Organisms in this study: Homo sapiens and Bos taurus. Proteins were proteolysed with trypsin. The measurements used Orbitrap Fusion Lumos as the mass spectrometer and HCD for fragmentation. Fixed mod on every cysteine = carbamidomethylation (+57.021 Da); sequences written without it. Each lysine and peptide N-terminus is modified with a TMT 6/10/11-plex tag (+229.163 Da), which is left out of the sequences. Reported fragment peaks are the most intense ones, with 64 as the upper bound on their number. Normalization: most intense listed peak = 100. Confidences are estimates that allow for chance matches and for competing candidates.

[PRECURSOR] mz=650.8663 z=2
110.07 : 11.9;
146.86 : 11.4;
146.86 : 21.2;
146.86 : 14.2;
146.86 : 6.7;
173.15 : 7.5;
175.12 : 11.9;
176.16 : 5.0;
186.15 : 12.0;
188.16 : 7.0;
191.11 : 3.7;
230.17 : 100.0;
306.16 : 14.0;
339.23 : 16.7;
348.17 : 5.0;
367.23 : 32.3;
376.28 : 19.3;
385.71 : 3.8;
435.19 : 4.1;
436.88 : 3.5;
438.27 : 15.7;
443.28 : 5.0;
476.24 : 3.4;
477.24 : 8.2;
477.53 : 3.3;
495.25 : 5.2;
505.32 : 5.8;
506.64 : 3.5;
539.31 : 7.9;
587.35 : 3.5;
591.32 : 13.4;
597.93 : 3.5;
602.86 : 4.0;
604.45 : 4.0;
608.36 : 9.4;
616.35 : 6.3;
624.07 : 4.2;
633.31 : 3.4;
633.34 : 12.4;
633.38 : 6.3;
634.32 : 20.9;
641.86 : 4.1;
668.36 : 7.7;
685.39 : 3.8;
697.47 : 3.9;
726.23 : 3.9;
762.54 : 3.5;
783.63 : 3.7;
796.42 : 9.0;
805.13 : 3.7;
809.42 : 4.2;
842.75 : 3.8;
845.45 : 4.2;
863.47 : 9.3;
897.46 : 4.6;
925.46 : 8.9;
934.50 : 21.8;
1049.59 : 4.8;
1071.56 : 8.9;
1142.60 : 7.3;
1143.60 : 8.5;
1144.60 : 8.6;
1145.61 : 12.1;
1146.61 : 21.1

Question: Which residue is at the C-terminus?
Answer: Lysine, i.e. K.

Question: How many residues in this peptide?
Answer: The peptide is 7 residues long.

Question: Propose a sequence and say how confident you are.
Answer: HATEQEK
Probability: 0.99
Competing matches: -

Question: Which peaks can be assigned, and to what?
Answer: 376.28 -> y1, 505.32 -> y2, 633.38 -> y3, 863.47 -> y5, 934.50 -> y6, 367.23 -> b1, 438.27 -> b2, 539.31 -> b3, 668.36 -> b4, 796.42 -> b5, 925.46 -> b6, 616.35 -> y3-NH3, 845.45 -> y5-H2O, 339.23 -> a1, 897.46 -> a6, 641.86 -> p-H2O++, 110.07 -> imm. H, 230.17 -> cleaved tag